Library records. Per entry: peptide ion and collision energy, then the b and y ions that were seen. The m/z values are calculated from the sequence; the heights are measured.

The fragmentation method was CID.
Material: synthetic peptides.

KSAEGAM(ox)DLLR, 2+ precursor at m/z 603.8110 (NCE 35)
(216.134,100)(b2) (401.287,700)(y3) (416.214,150)(b4) (496.247,450)(y9^2) (516.314,50)(y4) (539.763,50)(y10^2) (663.349,100)(y5) (734.387,100)(y6)
(791.408,700)(y7) (806.335,450)(b8) (919.419,50)(b9) (920.451,250)(y8) (991.488,550)(y9) (1032.503,100)(b10) (1078.520,1000)(y10)

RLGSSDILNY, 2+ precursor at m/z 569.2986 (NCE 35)
(182.081,220)(y1) (251.143,30)(b5^2) (270.192,20)(b2) (296.124,460)(y2) (327.214,20)(b3) (365.198,30)(b7^2) (409.208,230)(y3) (414.246,40)(b4)
(421.740,210)(b8^2) (478.762,850)(b9^2) (501.278,20)(b5) (522.292,20)(y4) (616.305,60)(b6) (729.389,540)(b7) (811.383,50)(y7) (842.473,1000)(b8)
(868.405,30)(y8) (956.516,610)(b9)

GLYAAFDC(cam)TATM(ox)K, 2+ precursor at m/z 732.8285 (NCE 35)
(294.148,71)(y2) (334.176,86)(b3) (395.196,243)(y3) (405.213,86)(b4) (466.233,114)(y4) (476.250,200)(b5) (495.207,43)(y8^2) (530.726,57)(y9^2)
(566.244,43)(y10^2) (567.281,114)(y5) (623.319,214)(b6) (647.776,314)(y11^2) (704.318,1000)(y12^2) (727.311,14)(y6) (738.346,29)(b7) (842.338,343)(y7)
(898.376,57)(b8) (989.407,557)(y8) (999.424,129)(b9) (1060.444,229)(y9) (1070.461,229)(b10) (1131.481,157)(y10) (1171.509,43)(b11) (1294.544,29)(y11)
(1318.544,357)(b12)

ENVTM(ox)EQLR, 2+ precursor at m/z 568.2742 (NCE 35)
(175.119,162)(y1) (244.093,81)(b2) (288.203,297)(y2) (343.161,81)(b3) (397.197,311)(y6^2) (416.262,270)(y3) (444.209,27)(b4) (446.731,176)(y7^2)
(503.753,27)(y8^2) (545.304,729)(y4) (591.244,27)(b5) (692.340,487)(y5) (720.287,27)(b6) (793.387,1000)(y6) (848.345,27)(b7) (892.456,162)(y7)
(961.430,68)(b8)

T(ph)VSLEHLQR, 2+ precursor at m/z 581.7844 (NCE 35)
(175.119,70)(y1) (277.164,30)(y4^2) (281.090,80)(b2) (303.178,170)(y2) (341.685,30)(y5^2) (368.122,40)(b3) (374.157,20)(b6^2) (398.227,60)(y6^2)
(416.262,140)(y3) (430.699,10)(b7^2) (441.743,1000)(y7^2) (481.206,50)(b4) (491.277,700)(y8^2) (553.320,430)(y4) (610.248,20)(b5) (682.363,210)(y5)
(747.307,60)(b6) (795.447,130)(y6) (860.391,50)(b7) (882.479,300)(y7) (988.450,50)(b8)

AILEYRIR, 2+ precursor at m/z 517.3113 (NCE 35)
(175.119,230)(y1) (185.128,250)(b2) (288.203,140)(y2) (298.213,90)(b3) (304.187,1000)(y4^2) (368.709,90)(y5^2) (425.251,710)(y6^2) (427.255,200)(b4)
(430.255,10)(b7^2) (444.304,60)(y3) (481.793,170)(y7^2) (590.318,440)(b5) (607.367,350)(y4) (736.410,240)(y5) (746.420,320)(b6) (849.494,270)(y6)
(859.504,420)(b7)

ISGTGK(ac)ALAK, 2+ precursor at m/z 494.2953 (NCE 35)
(147.113,60)(y1) (201.123,300)(b2) (218.150,170)(y2) (258.145,50)(b3) (315.203,10)(y6^2) (329.182,20)(b7^2) (331.234,210)(y3) (359.193,80)(b4)
(365.727,100)(y7^2) (385.724,220)(b8^2) (394.237,140)(y8^2) (402.271,130)(y4) (416.214,20)(b5) (421.243,30)(b9^2) (437.753,170)(y9^2) (572.377,60)(y5)
(586.320,40)(b6) (629.398,330)(y6) (657.357,40)(b7) (730.446,160)(y7) (770.441,150)(b8) (787.467,1000)(y8) (841.478,120)(b9) (874.499,430)(y9)

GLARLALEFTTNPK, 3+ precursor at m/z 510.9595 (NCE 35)
(147.113,20)(y1) (171.113,40)(b2) (199.629,20)(b4^2) (230.132,50)(y4^2) (242.150,20)(b3) (244.166,210)(y2) (256.171,270)(b5^2) (280.656,60)(y5^2)
(291.690,130)(b6^2) (348.232,360)(b7^2) (354.190,470)(y6^2) (358.208,210)(y3) (398.251,370)(b4) (412.753,810)(b8^2) (418.711,200)(y7^2) (459.256,670)(y4)
(475.253,330)(y8^2) (486.287,1000)(b9^2) (511.335,20)(b5) (536.811,450)(b10^2) (560.304,600)(y5) (567.314,70)(y10^2) (582.372,310)(b6) (587.335,90)(b11^2)
(644.356,340)(b12^2) (645.364,30)(y11^2) (680.883,290)(y12^2) (692.883,120)(b13^2) (695.456,300)(b7) (707.372,800)(y6) (737.425,60)(y13^2) (824.499,400)(b8)
(836.415,280)(y7) (971.567,50)(b9)

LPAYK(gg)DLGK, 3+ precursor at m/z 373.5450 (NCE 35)
(147.113,10)(y1) (204.134,40)(y2) (211.144,40)(b2) (282.181,10)(b3) (317.218,160)(y3) (337.695,30)(y5^2) (344.195,70)(b5^2) (401.708,80)(b6^2)
(419.227,20)(y6^2) (432.245,50)(y4) (445.245,30)(b4) (454.745,250)(y7^2) (458.250,30)(b7^2) (486.761,10)(b8^2) (503.272,1000)(y8^2) (674.383,10)(y5)

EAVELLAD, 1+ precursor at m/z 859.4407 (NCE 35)
(429.198,20)(b4) (431.250,30)(y4) (542.282,190)(b5) (560.293,40)(y5) (655.366,800)(b6) (659.361,20)(y6) (726.403,1000)(b7) (730.398,30)(y7)